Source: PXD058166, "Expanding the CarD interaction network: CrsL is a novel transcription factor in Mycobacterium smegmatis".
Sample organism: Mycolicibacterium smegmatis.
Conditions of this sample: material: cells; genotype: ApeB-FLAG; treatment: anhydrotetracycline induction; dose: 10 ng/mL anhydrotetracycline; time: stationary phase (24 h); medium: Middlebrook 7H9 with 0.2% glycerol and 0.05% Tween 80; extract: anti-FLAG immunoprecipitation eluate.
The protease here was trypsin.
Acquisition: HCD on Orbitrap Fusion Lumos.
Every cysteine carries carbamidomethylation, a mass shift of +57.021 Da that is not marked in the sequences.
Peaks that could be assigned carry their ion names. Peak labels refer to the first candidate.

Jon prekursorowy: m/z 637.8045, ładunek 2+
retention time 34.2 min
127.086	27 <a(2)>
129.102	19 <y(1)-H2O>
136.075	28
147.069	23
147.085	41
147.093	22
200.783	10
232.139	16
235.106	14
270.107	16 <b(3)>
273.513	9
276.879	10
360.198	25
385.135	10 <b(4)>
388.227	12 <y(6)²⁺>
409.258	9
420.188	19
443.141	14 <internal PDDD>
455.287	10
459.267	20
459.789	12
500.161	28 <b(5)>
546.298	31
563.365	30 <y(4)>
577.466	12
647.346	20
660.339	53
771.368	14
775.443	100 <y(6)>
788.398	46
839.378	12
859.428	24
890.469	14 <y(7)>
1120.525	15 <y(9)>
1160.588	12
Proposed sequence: GPDDDPDFLRK
Certainty: 99%
Could also be: none in contention
Modified residues: none
Formula: C55H83N15O20
Calculated monoisotopic mass: 1273.5939 Da
Share of listed intensity explained: 37%
Bonds covered: 5 of 10
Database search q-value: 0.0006
Peptide ends: one end was not made by the enzyme
Order taken from the database: G1-P2, P6-D7, F8-K11